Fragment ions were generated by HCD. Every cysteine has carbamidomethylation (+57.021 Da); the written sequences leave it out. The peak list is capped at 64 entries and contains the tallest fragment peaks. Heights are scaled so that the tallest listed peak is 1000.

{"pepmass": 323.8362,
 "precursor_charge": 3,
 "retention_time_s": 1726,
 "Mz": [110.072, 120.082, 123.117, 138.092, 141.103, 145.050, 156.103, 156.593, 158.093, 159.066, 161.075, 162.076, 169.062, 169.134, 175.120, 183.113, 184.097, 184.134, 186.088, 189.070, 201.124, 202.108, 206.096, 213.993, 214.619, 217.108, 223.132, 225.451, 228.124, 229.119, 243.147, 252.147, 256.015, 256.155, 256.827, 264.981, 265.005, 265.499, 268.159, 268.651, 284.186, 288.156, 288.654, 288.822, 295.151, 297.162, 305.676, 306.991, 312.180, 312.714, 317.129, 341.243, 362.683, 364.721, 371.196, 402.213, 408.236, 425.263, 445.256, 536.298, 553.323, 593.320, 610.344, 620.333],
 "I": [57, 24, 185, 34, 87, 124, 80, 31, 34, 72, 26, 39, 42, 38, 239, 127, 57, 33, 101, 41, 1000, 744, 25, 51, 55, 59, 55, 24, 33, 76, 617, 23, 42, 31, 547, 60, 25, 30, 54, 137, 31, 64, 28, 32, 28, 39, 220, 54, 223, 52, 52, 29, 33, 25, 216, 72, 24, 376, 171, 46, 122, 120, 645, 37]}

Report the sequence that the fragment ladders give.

Charge 3+ and m/z 323.8362 put the neutral mass of the precursor at 968.487 Da.

In the y series, reading runs from the C-terminus and begins at water plus a proton (19.018):
y1 175.120: +156.102 = R
y2 312.180: +137.060 = H
y3 425.263: +113.083 = L/I
y4 553.323: +128.060 = Q
y5 610.344: +57.021 = G
Gap from the last y ion to MH+: 359.15 = a gap, left open

What the steps support is {359.15}GQLHR; they leave the rest open. Any L could be I.

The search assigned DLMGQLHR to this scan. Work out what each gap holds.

359.15: DLM, 359.151 by calculation
The whole peptide comes to 968.486 Da, against 968.487 measured.

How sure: 99%
Peak annotations:
175.120	y1
312.180	y2
156.593	y2(2+)
425.263	y3
553.323	y4
610.344	y5
305.676	y5(2+)
371.196	y6(2+)
229.119	b2
158.093	y1-17
295.151	y2-17
408.236	y3-17
536.298	y4-17
268.651	y4-17(2+)
593.320	y5-17
297.162	y5-17(2+)
362.683	y6-17(2+)
201.124	a2
161.075	int(MG-28)
186.088	int(GQ)
189.070	int(MG)
317.129	int(MGQ)
110.072	immonium H